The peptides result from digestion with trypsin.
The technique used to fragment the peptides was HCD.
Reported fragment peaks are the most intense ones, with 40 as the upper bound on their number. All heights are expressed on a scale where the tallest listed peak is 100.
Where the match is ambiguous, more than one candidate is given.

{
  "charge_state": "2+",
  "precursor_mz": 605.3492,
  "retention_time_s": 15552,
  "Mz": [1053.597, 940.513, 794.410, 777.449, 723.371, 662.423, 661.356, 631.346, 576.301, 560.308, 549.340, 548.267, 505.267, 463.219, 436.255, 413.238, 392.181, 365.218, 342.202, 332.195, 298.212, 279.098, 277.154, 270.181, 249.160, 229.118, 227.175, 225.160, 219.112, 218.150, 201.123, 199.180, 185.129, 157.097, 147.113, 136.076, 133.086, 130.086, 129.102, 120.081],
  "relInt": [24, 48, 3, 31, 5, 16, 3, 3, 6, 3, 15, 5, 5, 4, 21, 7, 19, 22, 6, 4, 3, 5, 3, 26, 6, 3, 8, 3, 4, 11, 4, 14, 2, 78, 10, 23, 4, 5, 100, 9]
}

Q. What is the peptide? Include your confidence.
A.
1. [+43.0058]-ILYDILAFAK (confidence 99%)

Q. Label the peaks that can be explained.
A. 129.102 is a1, 157.097 is b1, 940.513 is y8, 777.449 is y7, 270.181 is b2, 1053.597 is y9, 136.076 is Imm-Y, 365.218 is y3, 436.255 is y4, 392.181 is internal LYD, 662.423 is y6, 549.340 is y5, 199.180 is internal IL-CO, 218.150 is y2, 147.113 is y1, 120.081 is Imm-F, 227.175 is internal IL, 413.238 is internal DILA, 342.202 is internal DIL, 249.160 is internal LY-CO, 279.098 is internal YD, 130.086 is y1-NH3, 505.267 is internal LYDI, 548.267 is b4, 201.123 is y2-NH3, 219.112 is internal AF, 332.195 is internal LAF, 661.356 is b5, 298.212 is internal ILA, 229.118 is internal DI, 277.154 is internal LY, 185.129 is internal LA

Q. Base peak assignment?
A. The signal at m/z 129.102 is annotated a1: the first residue (I), charge 1+, minus CO.

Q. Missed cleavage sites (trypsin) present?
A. Missed cleavages: none.

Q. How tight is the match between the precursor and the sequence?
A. Compared with the calculated m/z (605.3475), the error amounts to +2.8 ppm.